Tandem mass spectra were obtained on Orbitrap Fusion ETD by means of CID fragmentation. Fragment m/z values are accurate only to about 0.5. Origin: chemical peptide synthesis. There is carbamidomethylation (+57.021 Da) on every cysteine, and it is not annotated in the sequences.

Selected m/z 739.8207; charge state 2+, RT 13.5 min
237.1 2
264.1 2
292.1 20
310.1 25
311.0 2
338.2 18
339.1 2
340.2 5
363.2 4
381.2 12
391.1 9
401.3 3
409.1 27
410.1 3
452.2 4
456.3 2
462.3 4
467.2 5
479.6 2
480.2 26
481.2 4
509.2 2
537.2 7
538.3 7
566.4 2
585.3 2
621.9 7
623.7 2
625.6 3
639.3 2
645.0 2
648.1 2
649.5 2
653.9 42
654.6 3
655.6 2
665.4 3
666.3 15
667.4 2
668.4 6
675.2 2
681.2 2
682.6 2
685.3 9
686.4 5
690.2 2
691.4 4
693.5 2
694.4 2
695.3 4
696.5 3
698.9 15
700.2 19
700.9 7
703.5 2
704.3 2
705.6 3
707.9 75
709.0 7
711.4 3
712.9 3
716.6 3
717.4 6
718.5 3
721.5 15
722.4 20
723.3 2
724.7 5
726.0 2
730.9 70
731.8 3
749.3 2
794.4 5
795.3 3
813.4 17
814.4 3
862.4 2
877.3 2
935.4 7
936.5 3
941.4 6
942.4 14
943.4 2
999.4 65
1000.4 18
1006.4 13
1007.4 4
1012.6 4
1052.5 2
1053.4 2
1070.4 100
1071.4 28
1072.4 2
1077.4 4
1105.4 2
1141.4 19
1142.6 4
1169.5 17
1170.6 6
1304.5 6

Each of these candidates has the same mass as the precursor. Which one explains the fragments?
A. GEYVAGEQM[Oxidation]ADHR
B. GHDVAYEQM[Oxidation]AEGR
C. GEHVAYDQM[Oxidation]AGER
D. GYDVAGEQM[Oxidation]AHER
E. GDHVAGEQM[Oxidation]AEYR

(E)
Looking at matched b and y ions, we get 5 for A, 9 for B, 2 for C, 2 for D and 22 for E.

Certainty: 99%
Peaks accounted for:
ion	m/z
b3-H2O	292.1
b3	310.1
y2	338.2
a4	381.2
b4-H2O	391.1
b4	409.1
b4 isotope	410.1
a5	452.2
b5-H2O	462.3
y3	467.2
b5	480.2
b5 isotope	481.2
b6	537.2
y4	538.3
y11++	653.9
b7	666.3
b7 isotope	667.4
y5	685.3
y12++	711.4
precursor-H2O++	730.9
b8	794.4
y6	813.4
y6 isotope	814.4
b9	941.4
y7	942.4
y7 isotope	943.4
y8	999.4
y8 isotope	1000.4
y9-H2O	1052.5
y9	1070.4
y9 isotope	1071.4
b11	1141.4
b11 isotope	1142.6
y10	1169.5
y10 isotope	1170.6
b12	1304.5